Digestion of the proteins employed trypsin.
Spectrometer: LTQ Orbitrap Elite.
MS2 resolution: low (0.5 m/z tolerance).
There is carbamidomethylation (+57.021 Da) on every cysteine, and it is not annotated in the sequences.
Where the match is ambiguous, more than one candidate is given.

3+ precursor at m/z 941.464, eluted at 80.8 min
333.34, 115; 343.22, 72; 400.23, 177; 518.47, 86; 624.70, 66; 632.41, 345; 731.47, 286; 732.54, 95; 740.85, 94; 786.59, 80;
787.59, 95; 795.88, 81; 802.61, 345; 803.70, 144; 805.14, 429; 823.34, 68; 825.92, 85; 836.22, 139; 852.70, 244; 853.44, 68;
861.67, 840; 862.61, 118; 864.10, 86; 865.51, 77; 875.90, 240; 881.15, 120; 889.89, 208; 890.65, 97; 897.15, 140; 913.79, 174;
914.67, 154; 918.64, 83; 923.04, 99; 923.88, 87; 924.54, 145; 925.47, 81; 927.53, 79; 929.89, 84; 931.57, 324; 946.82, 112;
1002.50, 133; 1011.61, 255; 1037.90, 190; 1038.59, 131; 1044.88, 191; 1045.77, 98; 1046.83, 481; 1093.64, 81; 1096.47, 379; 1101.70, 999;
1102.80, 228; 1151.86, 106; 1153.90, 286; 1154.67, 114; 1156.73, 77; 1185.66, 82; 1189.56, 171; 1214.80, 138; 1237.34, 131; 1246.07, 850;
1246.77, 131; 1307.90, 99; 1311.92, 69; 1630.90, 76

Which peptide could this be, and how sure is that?
RPVTNAFCFVDGDEIGLEAVDAIWK
Assignment confidence: very strong, 99%

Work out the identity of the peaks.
{"y10": 1101.70, "b23 2+": 1246.07, "b15 2+": 861.67, "b19 2+": 1046.83, "b14 2+": 805.14, "b20 2+": 1096.47, "y5": 632.41, "y7": 802.61, "y8": 931.57, "b21 2+": 1153.90, "y6": 731.47, "b15-H2O 2+": 852.70, "y10 isotope": 1102.80, "b16 2+": 889.89, "y7 isotope": 803.70, "y11": 1214.80, "b16-H2O 2+": 881.15, "y2": 333.34, "b17 2+": 946.82, "y6 isotope": 732.54, "b9": 1093.64, "b7": 786.59, "y16 2+": 865.51, "y15": 1630.90}

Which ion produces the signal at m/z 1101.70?
Peak at m/z 1101.70, assigned y10: the last 10 residues (GLEAVDAIWK), charge 1+.

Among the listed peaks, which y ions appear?
y2, y5, y6, y7, y8, y10, y11, y15 and y16.

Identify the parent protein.
Uncharacterized protein (TB927.1.3010, Q4GYS2), residues 246 to 270.